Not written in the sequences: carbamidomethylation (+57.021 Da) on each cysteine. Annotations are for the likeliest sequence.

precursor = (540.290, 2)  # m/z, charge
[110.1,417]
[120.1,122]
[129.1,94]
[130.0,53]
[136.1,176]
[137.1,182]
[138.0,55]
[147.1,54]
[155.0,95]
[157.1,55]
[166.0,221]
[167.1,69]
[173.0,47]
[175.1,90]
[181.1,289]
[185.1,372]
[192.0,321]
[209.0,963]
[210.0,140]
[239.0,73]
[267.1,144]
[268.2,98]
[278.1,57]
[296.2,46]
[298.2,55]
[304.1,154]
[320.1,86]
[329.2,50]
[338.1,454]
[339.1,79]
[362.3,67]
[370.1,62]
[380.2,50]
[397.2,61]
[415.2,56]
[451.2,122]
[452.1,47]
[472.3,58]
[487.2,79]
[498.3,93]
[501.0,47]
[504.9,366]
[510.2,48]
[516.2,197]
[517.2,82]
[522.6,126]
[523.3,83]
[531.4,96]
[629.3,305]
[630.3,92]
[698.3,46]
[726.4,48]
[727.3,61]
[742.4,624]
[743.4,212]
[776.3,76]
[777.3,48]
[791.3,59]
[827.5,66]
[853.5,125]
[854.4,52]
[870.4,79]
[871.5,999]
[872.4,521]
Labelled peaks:
110.1	imm(H)
181.1	a2
185.1	y1
209.0	b2
296.2	y2-H2O
320.1	b3-H2O
338.1	b3
397.2	y3-H2O
415.2	y3
451.2	b4
452.1	b4 isotope
498.3	y4-H2O
504.9	y8++
516.2	y4
517.2	y4 isotope
531.4	p-H2O++
629.3	y5
630.3	y5 isotope
742.4	y6
743.4	y6 isotope
853.5	y7-H2O
871.5	y7
872.4	y7 isotope
Best hit: AHELITTER[+10.0083] (0.99)
Modified residues: a heavy SILAC label on R9 | Theoretical neutral mass: 1078.5646 Da | Source protein: Protein CBFA2T3 (CBFA2T3, O75081) | Neutral mass: 1078.565 Da | Order taken from the database: T7-E8

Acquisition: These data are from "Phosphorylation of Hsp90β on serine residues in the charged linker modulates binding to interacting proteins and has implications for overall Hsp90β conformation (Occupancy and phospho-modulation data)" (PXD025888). Species: Homo sapiens. MS/MS acquired on Orbitrap Fusion. Fragment m/z values are accurate only to about 0.5.